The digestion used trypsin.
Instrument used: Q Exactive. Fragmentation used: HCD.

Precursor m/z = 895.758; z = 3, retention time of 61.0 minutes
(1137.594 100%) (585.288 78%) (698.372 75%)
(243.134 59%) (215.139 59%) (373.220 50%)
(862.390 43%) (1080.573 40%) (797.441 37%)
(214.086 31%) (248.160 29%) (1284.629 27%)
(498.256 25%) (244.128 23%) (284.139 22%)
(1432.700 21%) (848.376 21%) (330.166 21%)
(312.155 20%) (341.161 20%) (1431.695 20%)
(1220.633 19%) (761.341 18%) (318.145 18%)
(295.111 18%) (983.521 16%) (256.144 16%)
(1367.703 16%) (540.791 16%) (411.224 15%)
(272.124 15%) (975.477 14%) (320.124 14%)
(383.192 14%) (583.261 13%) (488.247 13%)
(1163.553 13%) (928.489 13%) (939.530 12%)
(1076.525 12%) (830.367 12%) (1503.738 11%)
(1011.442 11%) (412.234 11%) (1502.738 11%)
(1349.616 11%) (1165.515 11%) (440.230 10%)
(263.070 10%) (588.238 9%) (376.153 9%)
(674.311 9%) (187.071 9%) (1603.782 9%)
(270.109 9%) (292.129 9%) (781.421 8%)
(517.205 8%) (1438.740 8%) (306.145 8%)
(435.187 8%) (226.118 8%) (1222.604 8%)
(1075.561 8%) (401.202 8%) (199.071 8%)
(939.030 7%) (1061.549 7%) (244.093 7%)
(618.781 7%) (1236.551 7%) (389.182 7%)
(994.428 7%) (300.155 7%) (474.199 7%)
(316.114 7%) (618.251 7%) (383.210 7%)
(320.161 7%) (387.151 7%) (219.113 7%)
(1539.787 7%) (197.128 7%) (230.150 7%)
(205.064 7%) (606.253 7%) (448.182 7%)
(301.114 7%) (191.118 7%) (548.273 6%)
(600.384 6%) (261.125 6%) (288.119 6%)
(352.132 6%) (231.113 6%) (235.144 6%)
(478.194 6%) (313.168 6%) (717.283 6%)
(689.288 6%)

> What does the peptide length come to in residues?
The peptide has 25 residues.

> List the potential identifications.
#1 IESAFGDGAYATAFM[+15.9949]GPWVISSYTK (0.99)

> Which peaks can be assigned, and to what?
{"1137.594": "y(10)", "585.288": "y(5)", "698.372": "y(6)", "243.134": "b(2)", "215.139": "a(2)", "1080.573": "y(9)", "797.441": "y(7)", "248.160": "y(2)", "1284.629": "y(11)", "498.256": "y(4)", "244.128": "int. ATA", "284.139": "y(5)-18^2+", "1432.700": "y(12) isotope", "848.376": "b(9)", "330.166": "b(3)", "312.155": "b(3)-18", "341.161": "int. GPW", "1431.695": "y(12)", "1220.633": "y(11)-64", "295.111": "int. FM[+15.9949]", "983.521": "y(8)", "1367.703": "y(12)-64", "540.791": "y(9)^2+", "411.224": "y(3)", "320.124": "int. FGD", "383.192": "b(4)-18", "830.367": "b(9)-18", "1503.738": "y(13) isotope", "1011.442": "b(10)", "1502.738": "y(13)", "1165.515": "b(12)-18", "440.230": "int. GPWV", "1603.782": "y(14)", "270.109": "int. ESA-18", "292.129": "int. GAY", "1438.740": "y(13)-64", "306.145": "int. SAF", "435.187": "int. ESAF", "226.118": "int. ATA-18", "401.202": "b(4)", "244.093": "int. DGA", "1236.551": "b(13)-18", "383.210": "int. PWV", "320.161": "int. TAF", "219.113": "int. AF", "1539.787": "y(14)-64", "230.150": "y(2)-18", "205.064": "int. M[+15.9949]G", "301.114": "int. GDGA", "191.118": "int. AF-28", "548.273": "b(5)", "288.119": "int. ESA", "352.132": "int. FM[+15.9949]G"}

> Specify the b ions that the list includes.
b2, b3, b4, b5, b9 and b10.

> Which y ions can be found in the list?
y2, y3, y4, y5, y6, y7, y8, y9, y10, y11, y12, y13 and y14.

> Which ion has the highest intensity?
m/z 1137.594 represents y(10), namely the last 10 residues (GPWVISSYTK), charge 1+.